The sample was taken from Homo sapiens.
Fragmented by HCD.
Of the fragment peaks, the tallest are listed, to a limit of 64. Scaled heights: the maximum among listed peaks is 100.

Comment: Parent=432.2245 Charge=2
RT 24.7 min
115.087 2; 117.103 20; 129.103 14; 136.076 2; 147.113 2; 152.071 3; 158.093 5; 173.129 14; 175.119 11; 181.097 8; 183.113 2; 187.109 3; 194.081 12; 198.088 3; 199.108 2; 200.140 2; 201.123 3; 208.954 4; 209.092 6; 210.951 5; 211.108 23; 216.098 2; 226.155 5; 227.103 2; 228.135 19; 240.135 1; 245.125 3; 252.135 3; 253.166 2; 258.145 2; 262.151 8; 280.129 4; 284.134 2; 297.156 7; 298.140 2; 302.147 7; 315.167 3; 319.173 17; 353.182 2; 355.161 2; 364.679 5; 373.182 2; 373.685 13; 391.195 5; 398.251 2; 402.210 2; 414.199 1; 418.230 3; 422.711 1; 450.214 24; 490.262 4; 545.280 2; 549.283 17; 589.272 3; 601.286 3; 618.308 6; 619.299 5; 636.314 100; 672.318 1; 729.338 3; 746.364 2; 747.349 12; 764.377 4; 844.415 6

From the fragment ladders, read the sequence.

Precursor record: m/z 432.2245 | charge 2+ | neutral mass 862.434 Da.

Series: y; read from: C-terminus; start: water plus a proton (19.018):
y1 175.119: +156.101 = R
y2 262.151: +87.032 = S
y3 319.173: +57.022 = G
y4 450.214: +131.041 = M
y5 549.283: +99.069 = V
y6 636.314: +87.031 = S
y7 764.377: +128.063 = Q
What is left from the last y ion to MH+: 99.06 = V

b fragments, read from the N-terminus, starting with one proton (1.007):
b2 228.135: +227.128 = a mass that would fit A + R, or L/I + N, or Q + V
b3 315.167: +87.032 = S
b5 545.280: +230.113 = a mass that would fit M + V
Gap from the last b ion to MH+ - H2O: 300.15 = unidentified residues

The spectrum is assigned to VQSVMGSR, calculated mass 862.433 Da.

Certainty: high, 99%
Ions assigned:
175.119 y1
262.151 y2
319.173 y3
450.214 y4
549.283 y5
636.314 y6
764.377 y7
228.135 b2
315.167 b3
545.280 b5
158.093 y1-NH3
245.125 y2-NH3
302.147 y3-NH3
618.308 y6-H2O
746.364 y7-H2O
747.349 y7-NH3
373.685 y7-H2O++
211.108 b2-NH3
297.156 b3-H2O
298.140 b3-NH3
200.140 a2
187.109 internal SV
198.088 internal QS-H2O
216.098 internal QS